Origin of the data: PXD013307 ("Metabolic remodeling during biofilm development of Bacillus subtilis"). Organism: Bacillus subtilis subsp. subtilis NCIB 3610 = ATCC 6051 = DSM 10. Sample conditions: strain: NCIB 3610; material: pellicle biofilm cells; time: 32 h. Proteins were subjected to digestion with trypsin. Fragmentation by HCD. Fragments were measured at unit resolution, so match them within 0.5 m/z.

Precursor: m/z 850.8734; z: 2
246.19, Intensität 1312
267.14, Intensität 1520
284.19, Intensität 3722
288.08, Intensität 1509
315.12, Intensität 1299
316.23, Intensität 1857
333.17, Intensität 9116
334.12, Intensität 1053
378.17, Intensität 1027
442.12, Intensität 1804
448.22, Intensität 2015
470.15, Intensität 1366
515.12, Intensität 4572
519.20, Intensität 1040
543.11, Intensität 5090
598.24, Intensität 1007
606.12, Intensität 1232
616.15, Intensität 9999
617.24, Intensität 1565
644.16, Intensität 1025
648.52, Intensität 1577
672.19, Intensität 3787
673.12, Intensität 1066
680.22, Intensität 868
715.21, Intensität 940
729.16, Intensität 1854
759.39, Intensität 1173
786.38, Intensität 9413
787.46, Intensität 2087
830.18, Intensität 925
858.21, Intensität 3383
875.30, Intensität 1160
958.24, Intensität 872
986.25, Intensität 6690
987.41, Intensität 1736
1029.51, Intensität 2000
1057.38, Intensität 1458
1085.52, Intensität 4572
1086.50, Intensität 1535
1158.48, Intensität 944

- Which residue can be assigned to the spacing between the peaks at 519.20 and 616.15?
  Difference 96.95, in line with proline (P) (residue mass 97.05).

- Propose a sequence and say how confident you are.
  [-17.0265]-QYMHEGEQVPADWK [99%]

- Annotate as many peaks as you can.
  333.17: y2, 448.22: y3, 519.20: y4, 616.15: y5, 715.21: y6, 1029.51: y9, 1158.48: y10, 648.52: y11 2+, 543.11: b4, 672.19: b5, 729.16: b6, 858.21: b7, 986.25: b8, 1085.52: b9, 315.12: y2-H2O, 598.24: y5-H2O, 378.17: a3, 644.16: a5, 1057.38: a9, 515.12: y9 2+ or a4, 617.24: y5 iso1, 673.12: b5 iso1, 987.41: b8 iso1, 1086.50: b9 iso1

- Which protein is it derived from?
  Acetolactate synthase (alsS, Q04789), residues 357 to 370.